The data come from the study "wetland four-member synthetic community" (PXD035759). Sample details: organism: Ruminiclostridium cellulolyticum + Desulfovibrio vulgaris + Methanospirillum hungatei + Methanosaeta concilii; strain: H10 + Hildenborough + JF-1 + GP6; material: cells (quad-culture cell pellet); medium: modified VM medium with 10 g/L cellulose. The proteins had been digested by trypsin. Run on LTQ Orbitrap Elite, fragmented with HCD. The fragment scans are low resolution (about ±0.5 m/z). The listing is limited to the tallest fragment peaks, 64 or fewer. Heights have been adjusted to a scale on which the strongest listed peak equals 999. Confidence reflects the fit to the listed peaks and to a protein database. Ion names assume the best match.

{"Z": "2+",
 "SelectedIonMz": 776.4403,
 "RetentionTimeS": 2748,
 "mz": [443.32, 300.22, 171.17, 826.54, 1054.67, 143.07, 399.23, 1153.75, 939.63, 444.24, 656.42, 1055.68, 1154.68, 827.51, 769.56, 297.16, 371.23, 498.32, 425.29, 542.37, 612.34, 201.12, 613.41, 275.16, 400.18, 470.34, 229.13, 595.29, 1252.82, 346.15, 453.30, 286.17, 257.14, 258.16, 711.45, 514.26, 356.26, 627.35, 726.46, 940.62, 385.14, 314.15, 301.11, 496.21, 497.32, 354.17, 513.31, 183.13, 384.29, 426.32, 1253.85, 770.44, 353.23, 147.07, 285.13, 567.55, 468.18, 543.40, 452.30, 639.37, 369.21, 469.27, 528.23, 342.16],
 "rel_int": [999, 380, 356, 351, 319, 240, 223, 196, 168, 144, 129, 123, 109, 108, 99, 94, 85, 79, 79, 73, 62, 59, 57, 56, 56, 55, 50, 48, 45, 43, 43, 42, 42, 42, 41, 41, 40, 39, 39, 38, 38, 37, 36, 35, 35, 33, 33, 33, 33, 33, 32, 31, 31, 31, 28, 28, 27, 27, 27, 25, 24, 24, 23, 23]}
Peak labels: y1 = 147.07, y2 = 275.16, y3 = 346.15, y4 = 443.32, y5 = 542.37, y6 = 656.42, y7 = 769.56, y8 = 826.54, y9 = 939.63, y10 = 1054.67, y11 = 1153.75, y12 = 1252.82, b2 = 171.17, b3 = 300.22, b4 = 399.23, b5 = 498.32, b6 = 613.41, b7 = 726.46, y2-H2O = 257.14, y4-H2O = 425.29, y6-NH3 = 639.37, b6-H2O = 595.29, a2 = 143.07, a4 = 371.23, b4+i = 400.18, y4+i = 444.24, y5+i = 543.40, y7+i = 770.44, y8+i = 827.51, y9+i = 940.62, y10+i = 1055.68, y11+i = 1154.68, y12+i = 1253.85
Suggested sequence: GLEVVDLGINVPAQK
Assignment confidence: 99%
Modifications: none | Calculated mass: 1550.8668 Da | Precursor error: -0.5 ppm | Share of listed intensity explained: 80% | Species: Ruminiclostridium cellulolyticum